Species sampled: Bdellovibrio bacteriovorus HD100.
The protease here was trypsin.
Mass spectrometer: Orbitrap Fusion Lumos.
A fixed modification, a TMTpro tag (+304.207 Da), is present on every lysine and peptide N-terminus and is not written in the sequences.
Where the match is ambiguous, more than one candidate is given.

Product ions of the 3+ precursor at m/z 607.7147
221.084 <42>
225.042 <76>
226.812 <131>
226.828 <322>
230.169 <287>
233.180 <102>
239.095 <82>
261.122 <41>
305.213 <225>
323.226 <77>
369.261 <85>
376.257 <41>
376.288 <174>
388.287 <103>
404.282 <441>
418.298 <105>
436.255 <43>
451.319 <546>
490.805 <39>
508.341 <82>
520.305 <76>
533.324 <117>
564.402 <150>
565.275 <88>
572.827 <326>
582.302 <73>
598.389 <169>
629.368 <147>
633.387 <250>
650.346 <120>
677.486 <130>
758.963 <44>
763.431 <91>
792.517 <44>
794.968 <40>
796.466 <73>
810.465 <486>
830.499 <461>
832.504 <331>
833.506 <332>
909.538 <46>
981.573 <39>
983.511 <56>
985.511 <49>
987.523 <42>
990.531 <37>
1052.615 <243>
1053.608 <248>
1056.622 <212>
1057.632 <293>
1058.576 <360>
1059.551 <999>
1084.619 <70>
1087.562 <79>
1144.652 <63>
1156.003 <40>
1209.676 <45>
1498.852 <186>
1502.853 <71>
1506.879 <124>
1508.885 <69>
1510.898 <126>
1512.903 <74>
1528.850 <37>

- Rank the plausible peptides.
  KYEDLIK [99%]

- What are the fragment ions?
  305.213 = intact tag, 369.261 = b1^2, 451.319 = y1, 564.402 = y2, 572.827 = b4^2, 629.368 = b5^2, 677.486 = y3, 792.517 = y4, 1084.619 = y6, 1144.652 = b4

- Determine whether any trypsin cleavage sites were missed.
  Missed cleavage count: 1; located after K1.